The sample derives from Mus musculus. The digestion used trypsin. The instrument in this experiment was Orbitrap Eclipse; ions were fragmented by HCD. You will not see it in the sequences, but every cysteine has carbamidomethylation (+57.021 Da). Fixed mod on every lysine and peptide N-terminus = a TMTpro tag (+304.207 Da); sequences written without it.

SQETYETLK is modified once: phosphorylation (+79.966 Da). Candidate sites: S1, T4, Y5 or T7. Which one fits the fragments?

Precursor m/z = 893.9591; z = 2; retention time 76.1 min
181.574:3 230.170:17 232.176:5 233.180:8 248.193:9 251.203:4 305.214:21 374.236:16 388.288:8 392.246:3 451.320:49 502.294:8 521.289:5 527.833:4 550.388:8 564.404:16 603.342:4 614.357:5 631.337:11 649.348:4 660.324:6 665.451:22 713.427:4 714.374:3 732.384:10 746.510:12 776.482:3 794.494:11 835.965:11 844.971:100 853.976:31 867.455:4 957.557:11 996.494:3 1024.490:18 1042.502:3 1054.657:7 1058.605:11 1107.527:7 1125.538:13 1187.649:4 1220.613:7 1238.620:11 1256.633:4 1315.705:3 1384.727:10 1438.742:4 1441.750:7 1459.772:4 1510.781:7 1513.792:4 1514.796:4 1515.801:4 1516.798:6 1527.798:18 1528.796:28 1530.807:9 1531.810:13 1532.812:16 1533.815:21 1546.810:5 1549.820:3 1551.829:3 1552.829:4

The site is S1, that is, S[Phospho]QETYETLK. Supporting ion data: y6 at 1058.605, y7 at 1187.649 and y8 at 1315.705. Fit: S1, not T4. A fit to y5 at 957.557, y6 at 1058.605 and y7 at 1187.649 is obtained with S1 and not with Y5. With the modification on S1 there is a fit to y3 at 665.451, y4 at 794.494 and y6 at 1058.605; with it on T7 there is not.

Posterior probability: 99%
Fragment ions:
844.971	precursor-H3PO4++
451.320	y1
665.451	y3
305.214	tag ion
1024.490	b6-H3PO4
564.404	y2
1125.538	b7-H3PO4
794.494	y4
1058.605	y6
631.337	b3-H3PO4
1238.620	b8-H3PO4
957.557	y5
732.384	b4-H3PO4
502.294	b2-H3PO4
521.289	y6-NH3++
649.348	y8-H2O++
1187.649	y7
1315.705	y8
776.482	y4-H2O